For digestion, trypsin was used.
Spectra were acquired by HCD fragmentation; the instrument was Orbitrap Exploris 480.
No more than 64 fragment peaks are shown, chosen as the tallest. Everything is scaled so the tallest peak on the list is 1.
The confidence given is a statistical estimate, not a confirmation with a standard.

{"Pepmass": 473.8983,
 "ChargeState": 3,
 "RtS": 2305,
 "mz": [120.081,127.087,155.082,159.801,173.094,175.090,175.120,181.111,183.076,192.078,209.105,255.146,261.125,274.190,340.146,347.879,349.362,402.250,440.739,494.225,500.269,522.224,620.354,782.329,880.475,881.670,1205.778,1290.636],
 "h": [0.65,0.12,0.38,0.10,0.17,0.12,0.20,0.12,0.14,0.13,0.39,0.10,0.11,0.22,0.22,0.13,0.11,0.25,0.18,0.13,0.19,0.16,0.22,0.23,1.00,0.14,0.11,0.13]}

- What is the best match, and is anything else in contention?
  EAMAHPYFAQVR
Assignment confidence: 99%

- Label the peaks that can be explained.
  175.120 y1 | 274.190 y2 | 402.250 y3 | 620.354 y5 | 880.475 y7 | 440.739 y7 2+ | 1290.636 y11 | 183.076 b2-H2O | 522.224 b5-H2O | 782.329 b7-H2O | 173.094 a2 | 181.111 internal-AH-CO | 209.105 internal-AH | 261.125 internal-PY | 340.146 internal-MAH | 120.081 immonium F

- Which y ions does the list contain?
  y1, y2, y3, y5, y7 and y11.

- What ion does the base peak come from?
  That peak, m/z 880.475, is y7: the last 7 residues (PYFAQVR), charge 1+.

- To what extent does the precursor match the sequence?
  Theory gives m/z 473.8994; the error is then -2.4 ppm.